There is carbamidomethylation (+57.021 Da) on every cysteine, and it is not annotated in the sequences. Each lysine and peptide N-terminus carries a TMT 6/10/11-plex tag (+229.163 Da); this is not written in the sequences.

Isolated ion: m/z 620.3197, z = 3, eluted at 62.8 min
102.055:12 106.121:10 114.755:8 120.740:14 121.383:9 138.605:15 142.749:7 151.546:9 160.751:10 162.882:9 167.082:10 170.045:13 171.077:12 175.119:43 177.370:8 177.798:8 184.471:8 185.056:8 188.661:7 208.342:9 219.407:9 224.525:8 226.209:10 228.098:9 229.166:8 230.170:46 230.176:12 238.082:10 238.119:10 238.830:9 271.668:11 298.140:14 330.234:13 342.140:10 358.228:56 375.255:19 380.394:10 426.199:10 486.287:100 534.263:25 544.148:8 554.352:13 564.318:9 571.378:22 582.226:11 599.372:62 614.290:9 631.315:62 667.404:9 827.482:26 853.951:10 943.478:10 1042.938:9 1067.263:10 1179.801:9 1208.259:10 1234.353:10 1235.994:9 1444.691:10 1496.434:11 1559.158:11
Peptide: QQLLDSAGGEPSASNR
Confidence: 90%
Elemental formula: C73[13C]4H128N23[15N]O29
Explained intensity: 49%
Bonds covered: 7 of 15
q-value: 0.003
Taxon: Drosophila melanogaster
Fragment annotation:
- E immonium, 102.055
- y1, 175.119
- intact tag, 230.170
- a1, 330.234
- b1, 358.228
- b2, 486.287
- y5, 534.263
- a3, 571.378
- b3, 599.372
- y6-NH3, 614.290
- y6, 631.315
- b5, 827.482

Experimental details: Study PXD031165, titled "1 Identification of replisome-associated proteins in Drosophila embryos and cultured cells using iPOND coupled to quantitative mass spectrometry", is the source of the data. Sample origin: Drosophila melanogaster. Recorded for this sample: material: whole embryos; time: 3-5 h after egg laying (post-MZT); extract: iPOND streptavidin pull-down of EdU-labelled nascent chromatin; multiplexed conditions: EdU pulse and thymidine chase replicates. The digest was prepared with trypsin. Spectra were acquired by HCD fragmentation.